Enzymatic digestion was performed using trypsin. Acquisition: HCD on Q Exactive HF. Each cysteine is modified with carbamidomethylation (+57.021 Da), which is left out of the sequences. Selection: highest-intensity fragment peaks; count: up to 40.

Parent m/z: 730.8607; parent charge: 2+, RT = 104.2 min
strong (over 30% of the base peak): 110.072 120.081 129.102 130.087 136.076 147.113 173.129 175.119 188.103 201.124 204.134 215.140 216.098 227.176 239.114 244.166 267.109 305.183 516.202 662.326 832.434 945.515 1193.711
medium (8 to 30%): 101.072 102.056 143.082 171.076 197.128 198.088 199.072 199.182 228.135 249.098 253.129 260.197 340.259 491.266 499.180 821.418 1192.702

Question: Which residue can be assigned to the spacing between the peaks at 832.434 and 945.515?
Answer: The gap equals 113.081 and corresponds to leucine or isoleucine (L/I), which has a residue mass of 113.084.

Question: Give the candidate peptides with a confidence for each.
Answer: {"NTDNALGLGNWTGK": 0.99}

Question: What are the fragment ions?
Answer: [(147.113, "y1"), (204.134, "y2"), (305.183, "y3"), (491.266, "y4"), (662.326, "y6"), (832.434, "y8"), (945.515, "y9"), (216.098, "b2"), (516.202, "b5"), (129.102, "y1-H2O"), (130.087, "y1-NH3"), (198.088, "b2-H2O"), (199.072, "b2-NH3"), (499.180, "b5-NH3"), (188.103, "a2"), (228.135, "int GLG")]

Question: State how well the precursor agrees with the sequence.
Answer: By calculation the m/z is 730.8601, which means an error of +0.9 ppm.

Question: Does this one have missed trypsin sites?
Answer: No site was missed.

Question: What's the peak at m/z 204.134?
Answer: The signal at m/z 204.134 corresponds to y2, namely the last 2 residues (GK), charge 1+.

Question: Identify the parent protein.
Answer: Regulator of chromosome condensation (ran-3, Q18211, Caenorhabditis elegans), residues 461 to 474.